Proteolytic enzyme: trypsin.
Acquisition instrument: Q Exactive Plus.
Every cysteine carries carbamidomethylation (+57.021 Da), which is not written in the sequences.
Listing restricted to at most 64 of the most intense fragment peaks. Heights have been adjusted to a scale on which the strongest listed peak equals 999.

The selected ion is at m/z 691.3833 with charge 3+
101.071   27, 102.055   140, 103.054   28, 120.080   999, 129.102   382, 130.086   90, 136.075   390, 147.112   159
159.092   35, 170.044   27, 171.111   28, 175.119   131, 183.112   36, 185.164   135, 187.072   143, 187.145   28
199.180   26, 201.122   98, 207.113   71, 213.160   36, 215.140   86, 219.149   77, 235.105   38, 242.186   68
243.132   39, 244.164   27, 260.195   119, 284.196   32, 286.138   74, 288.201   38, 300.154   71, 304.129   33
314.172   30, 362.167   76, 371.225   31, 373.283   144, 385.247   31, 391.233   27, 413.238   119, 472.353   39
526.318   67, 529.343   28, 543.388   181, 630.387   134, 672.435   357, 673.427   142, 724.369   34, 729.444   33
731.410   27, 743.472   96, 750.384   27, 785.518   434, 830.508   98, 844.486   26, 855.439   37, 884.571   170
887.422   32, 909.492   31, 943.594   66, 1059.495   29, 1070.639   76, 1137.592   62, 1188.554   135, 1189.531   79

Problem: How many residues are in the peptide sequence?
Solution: Residues: 18.

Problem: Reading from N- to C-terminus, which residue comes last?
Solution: K, that is, lysine.

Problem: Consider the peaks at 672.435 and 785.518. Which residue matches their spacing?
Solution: The observed gap, 113.083, agrees with the residue mass of leucine or isoleucine (L/I), 113.084.

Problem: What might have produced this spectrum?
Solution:
  LKEYFSSFGEVIEAVILK: 0.99

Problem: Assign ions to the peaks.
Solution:
imm. E 102.06
imm. F 120.08
y1-H2O 129.10
y1-NH3 130.09
imm. Y 136.08
y1 147.11
internal-AV 171.11
internal-VI-CO 185.16
internal-GE 187.07
y3++ 187.15
internal-FS-CO 207.11
internal-VI 213.16
internal-IE-CO 215.14
internal-FS 235.11
b2 242.19
internal-IE 243.13
y2 260.20
internal-AVI 284.20
internal-GEV 286.14
internal-EAV 300.15
internal-IEA 314.17
b3 371.23
y3 373.28
internal-VIEA 413.24
y4 472.35
y5 543.39
y6 672.44
b6-H2O 750.38
y7 785.52
b7 855.44
y8 884.57
b9 1059.50
y10 1070.64
b10 1188.55
Further peaks fit a co-eluting peptide: LKEGVTATDLVLTVTQILR, charge 3, m/z 690.74; its peaks: y1 175.12, y2 288.20, y4 529.34, y5 630.39, y7 830.51, y8 943.59